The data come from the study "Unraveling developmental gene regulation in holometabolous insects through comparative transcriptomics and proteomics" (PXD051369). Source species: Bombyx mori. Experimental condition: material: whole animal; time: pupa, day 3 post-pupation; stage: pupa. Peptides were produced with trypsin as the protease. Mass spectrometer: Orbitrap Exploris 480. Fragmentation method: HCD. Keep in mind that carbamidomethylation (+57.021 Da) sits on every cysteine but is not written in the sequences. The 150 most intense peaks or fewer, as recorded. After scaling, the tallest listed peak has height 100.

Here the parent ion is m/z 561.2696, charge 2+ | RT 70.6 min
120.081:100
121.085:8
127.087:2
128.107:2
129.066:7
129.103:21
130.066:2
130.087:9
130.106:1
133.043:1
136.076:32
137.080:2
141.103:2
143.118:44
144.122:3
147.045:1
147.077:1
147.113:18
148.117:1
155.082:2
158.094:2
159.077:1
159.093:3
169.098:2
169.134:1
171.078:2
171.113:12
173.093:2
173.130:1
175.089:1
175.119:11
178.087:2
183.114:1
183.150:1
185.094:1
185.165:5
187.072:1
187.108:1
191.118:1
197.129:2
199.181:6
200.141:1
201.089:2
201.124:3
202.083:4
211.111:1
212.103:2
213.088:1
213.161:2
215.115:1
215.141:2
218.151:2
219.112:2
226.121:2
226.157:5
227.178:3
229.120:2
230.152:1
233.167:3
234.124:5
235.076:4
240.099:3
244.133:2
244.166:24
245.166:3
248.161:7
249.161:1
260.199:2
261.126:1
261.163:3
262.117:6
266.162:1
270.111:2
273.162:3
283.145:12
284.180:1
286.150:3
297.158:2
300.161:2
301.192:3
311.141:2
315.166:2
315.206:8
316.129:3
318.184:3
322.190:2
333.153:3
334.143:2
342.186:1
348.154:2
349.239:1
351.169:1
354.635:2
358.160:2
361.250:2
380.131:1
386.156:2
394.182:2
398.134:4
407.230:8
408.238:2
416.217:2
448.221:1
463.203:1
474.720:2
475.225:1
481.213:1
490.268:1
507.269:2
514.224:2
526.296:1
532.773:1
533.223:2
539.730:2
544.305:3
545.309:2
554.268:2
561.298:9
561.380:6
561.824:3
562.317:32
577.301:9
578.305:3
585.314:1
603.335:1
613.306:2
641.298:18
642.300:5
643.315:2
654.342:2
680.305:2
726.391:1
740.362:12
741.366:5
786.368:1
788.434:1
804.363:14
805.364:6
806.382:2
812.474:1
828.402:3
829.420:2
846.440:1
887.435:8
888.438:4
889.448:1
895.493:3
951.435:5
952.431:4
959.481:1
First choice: GLFYSM[Oxidation]YPK (high)
Mods: oxidation on M6
Calculated mass: 1120.5263 Da
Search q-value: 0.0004
Neutral mass: 1120.525 Da
Assigned peaks: 147.113 is y1 +K | 244.166 is y2 +P | 407.230 is y3 +Y | 554.268 is y4 +M[Oxidation] | 641.298 is y5 +S | 804.363 is y6 +Y | 951.435 is y7 +F | 171.113 is b2 +GL | 318.184 is b3 +F | 129.103 is y1-H2O | 130.087 is y1-NH3 | 226.157 is y2-H2O | 490.268 is y4-CH4SO | 577.301 is y5-CH4SO | 740.362 is y6-CH4SO | 887.435 is y7-CH4SO | 143.118 is a2 | 233.167 is internal LF-CO | 235.076 is internal SM[Oxidation] | 261.126 is internal YP | 261.163 is internal LF | 283.145 is internal FY-CO | 311.141 is internal FY | 120.081 is Imm-F | 136.076 is Imm-Y | 121.085 is Imm-F isotope | 130.106 is y1-H2O isotope | 137.080 is Imm-Y isotope | 144.122 is a2 isotope | 148.117 is y1 isotope | 245.166 is y2 isotope | 578.305 is y5-CH4SO isotope | 642.300 is y5 isotope | 741.366 is y6-CH4SO isotope | 805.364 is y6 isotope | 888.438 is y7-CH4SO isotope | 889.448 is y7-CH4SO 2nd isotope | 952.431 is y7 isotope